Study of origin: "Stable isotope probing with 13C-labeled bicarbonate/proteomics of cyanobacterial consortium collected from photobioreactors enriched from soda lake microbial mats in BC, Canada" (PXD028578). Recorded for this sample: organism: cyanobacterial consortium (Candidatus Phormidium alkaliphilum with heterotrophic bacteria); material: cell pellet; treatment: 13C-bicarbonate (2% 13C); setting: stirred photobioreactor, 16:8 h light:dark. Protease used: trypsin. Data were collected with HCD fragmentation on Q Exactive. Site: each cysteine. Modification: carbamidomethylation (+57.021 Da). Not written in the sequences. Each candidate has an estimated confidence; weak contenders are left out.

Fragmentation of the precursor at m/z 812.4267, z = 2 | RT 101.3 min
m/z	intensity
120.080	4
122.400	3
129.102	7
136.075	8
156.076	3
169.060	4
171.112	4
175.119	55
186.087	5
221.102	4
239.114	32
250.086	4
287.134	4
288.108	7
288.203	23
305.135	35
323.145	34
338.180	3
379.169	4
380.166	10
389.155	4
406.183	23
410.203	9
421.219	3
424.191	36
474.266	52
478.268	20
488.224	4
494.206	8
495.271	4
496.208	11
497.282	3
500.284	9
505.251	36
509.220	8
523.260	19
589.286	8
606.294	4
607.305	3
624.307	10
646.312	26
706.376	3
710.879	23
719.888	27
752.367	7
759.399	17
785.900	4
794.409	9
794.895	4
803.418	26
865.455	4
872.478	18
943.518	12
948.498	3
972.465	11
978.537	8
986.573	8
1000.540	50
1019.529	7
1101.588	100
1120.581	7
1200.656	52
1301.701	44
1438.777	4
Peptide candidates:
#1 GQHTVTGALLGDGELR | confident, 99%
PTMs: none
Formula: C68H114N22O24
Calculated mass: 1622.8376 Da
Mass error: +0.7 ppm
Cleavages seen: 13 of 15
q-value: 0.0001
Observed mass: 1622.839 Da
Residues the ladder does not order: G1-Q2, G13-E14
Ion assignments:
169.060	b2-NH3
171.112	LG internal
175.119	y1
186.087	b2
221.102	HT-H2O internal
239.114	HT internal
288.203	y2
305.135	b3-H2O
323.145	b3
338.180	HTV internal
406.183	b4-H2O
424.191	b4
474.266	y4
505.251	b5-H2O
523.260	b5
589.286	y5
606.294	b6-H2O
624.307	b6
646.312	y6
710.879	y14-H2O++
719.888	y14++
752.367	b8
759.399	y7
803.418	precursor-H2O++
865.455	b9
872.478	y8
943.518	y9
978.537	b10
1000.540	y10
1101.588	y11
1200.656	y12
1301.701	y13
1438.777	y14